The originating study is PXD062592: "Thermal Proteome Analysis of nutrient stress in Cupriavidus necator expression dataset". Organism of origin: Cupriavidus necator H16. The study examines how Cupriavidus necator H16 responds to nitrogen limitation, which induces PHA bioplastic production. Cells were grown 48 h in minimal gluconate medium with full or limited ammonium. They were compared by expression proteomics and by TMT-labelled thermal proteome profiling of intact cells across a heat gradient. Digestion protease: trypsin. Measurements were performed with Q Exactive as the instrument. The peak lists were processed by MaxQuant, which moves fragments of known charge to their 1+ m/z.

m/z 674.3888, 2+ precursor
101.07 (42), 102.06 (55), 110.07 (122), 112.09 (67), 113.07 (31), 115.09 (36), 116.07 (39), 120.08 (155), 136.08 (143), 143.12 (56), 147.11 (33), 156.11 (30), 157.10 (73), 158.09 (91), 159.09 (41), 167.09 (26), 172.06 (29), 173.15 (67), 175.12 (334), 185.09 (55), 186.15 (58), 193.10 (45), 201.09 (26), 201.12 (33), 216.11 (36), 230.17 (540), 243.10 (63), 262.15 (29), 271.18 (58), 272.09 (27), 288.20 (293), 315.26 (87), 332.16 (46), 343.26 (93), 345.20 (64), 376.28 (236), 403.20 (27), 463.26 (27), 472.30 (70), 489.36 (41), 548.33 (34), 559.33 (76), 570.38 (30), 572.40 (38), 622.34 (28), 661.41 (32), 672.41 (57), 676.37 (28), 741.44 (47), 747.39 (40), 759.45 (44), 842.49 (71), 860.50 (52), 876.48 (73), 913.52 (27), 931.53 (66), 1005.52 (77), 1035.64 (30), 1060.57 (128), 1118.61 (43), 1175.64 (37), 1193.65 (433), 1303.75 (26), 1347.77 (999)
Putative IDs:
1. (+229.16)-LESLSTAELR, 99%
Calculated monoisotopic mass: 1346.7608 Da; Precursor mass error: +1.6 ppm; Share of listed intensity explained: 58%; Cleavages seen: 9 of 9; Source protein: Carbamoyl phosphate synthase large chain (carB2, Q0K8Y0); Protein positions: 483-492; Species: Cupriavidus necator; Observed mass: 1346.763 Da; Stretches of unproven order: none
Fragment assignments:
- imm(E), 102.06
- imm(R-NH3), 112.09
- y1-NH3, 158.09
- y1, 175.12
- tag ion, 230.17
- y2-NH3, 271.18
- y2, 288.20
- a1, 315.26
- b1, 343.26
- b2, 472.30
- b3, 559.33
- b4, 672.41
- y6, 676.37
- b5-H2O, 741.44
- b5, 759.45
- b6-H2O, 842.49
- b6, 860.50
- y8, 876.48
- b7-H2O, 913.52
- b7, 931.53
- y9, 1005.52
- b8, 1060.57
- precursor, 1347.77